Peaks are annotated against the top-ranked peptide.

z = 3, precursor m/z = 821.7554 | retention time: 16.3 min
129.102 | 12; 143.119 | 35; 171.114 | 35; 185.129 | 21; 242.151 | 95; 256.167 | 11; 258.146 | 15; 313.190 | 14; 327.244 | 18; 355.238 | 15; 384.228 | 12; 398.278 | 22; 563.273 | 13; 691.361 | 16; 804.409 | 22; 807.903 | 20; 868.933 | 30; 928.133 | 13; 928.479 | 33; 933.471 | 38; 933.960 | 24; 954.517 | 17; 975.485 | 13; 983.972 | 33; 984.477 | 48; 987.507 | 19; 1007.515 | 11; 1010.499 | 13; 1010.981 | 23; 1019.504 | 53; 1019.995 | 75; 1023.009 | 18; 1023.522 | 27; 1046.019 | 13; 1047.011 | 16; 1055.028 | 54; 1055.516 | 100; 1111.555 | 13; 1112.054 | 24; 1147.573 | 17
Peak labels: 563.273 y5 | 691.361 y6 +K | 868.933 y15 2+ | 933.471 y16 2+ +E | 983.972 y17 2+ +T | 1019.504 y18 2+ +A | 1055.028 y19 2+ +A | 1111.555 y20 2+ +L | 171.114 b2 +GL | 242.151 b3 +A | 355.238 b4 +L | 928.479 b10 | 129.102 y1-H2O | 258.146 y2-H2O | 975.485 y17-NH3 2+ | 1010.499 y18-H2O 2+ | 1010.981 y18-NH3 2+ | 1046.019 y19-H2O 2+ | 143.119 a2 | 185.129 int. LA | 256.167 int. ALA | 984.477 y17 2+ 13C | 1112.054 y20 2+ 13C
Possible sequences:
- GLALAATESNM[Oxidation]QDLVNKKASEEK, 90%
Modifications: oxidation on M11 | Formula: C102H175N29O39S | Monoisotopic mass: 2462.2323 Da | Share of listed intensity explained: 60% | Backbone bonds with an ion: 10 of 22 | Observed mass: 2462.244 Da | Residues the ladder does not order: G1-L2, S9-N10, M11-K17, A19-K23

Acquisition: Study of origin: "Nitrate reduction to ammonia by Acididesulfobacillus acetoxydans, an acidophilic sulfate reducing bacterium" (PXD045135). Material from Acididesulfobacillus acetoxydans was analysed. The sample: strain: DSM 29876; material: cells; medium: anoxic basal medium with glycerol and yeast extract; time: mid-exponential phase; treatment: sulfate as electron acceptor (20 mM sulfate). Enzyme: trypsin. The fragmentation method was HCD, and the measurements were made on Orbitrap Exploris 480.